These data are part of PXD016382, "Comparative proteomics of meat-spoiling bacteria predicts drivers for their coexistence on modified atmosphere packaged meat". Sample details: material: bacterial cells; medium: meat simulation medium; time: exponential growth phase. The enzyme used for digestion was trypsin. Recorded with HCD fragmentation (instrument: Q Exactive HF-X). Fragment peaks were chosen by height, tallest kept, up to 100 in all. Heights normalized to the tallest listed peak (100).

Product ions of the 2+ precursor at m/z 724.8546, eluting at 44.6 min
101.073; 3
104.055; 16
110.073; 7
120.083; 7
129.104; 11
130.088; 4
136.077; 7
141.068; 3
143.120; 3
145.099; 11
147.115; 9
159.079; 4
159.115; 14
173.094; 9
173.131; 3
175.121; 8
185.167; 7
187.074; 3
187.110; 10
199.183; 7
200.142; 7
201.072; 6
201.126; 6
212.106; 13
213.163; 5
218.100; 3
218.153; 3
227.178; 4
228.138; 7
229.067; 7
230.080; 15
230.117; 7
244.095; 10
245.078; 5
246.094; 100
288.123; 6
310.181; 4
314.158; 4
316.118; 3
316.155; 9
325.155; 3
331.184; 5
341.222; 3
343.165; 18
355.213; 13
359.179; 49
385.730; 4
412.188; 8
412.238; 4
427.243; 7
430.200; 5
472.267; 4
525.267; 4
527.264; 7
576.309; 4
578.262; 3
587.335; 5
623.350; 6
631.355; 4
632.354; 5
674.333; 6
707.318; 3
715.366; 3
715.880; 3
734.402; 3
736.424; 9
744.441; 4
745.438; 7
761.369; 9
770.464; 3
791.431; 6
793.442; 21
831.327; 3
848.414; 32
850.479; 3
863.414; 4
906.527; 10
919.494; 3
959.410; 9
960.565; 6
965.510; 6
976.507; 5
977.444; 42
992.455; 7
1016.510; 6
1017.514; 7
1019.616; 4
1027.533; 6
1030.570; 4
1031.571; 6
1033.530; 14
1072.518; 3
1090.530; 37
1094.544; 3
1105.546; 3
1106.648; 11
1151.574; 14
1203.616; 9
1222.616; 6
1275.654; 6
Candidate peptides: {"MNIIESSFGDHAK": "very high, 99%"}
PTMs: none
Molecular formula: C62H97N17O21S
Monoisotopic mass: 1447.6766 Da
Error: +12.5 ppm
Share of listed intensity explained: 44%
From protein: Maltose epimerase (KII88_02860, A0AB35FY18)
Protein positions: 1-13
Protein's organism: Leuconostoc gelidum
Precursor neutral mass: 1447.695 Da
Stretches of unproven order: M1-N2, E5-S6, G9-D10
Peak assignments:
104.06,imm(M)
110.07,imm(H)
120.08,imm(F)
129.10,y1-18
130.09,y1-17
147.12,y1
199.18,int II-28
200.14,y2-18
201.13,y2-17
218.10,a2
218.15,y2
227.18,int II
228.14,int NI
229.07,b2-17
246.09,b2
331.18,a3
341.22,int NII
355.21,y3
359.18,b3
472.27,b4
527.26,y5
674.33,y6
761.37,y7
977.44,y9
1072.52,y10-18
1090.53,y10
1203.62,y11
Further peaks fit a co-eluting peptide: NDISLLGPNLHGAK/2 at m/z 724.91, with b2 230.08, b3 343.17, y4 412.24, b4 430.20, y7 736.42, y8 793.44, y9 906.53, y10 1019.62, y11 1106.65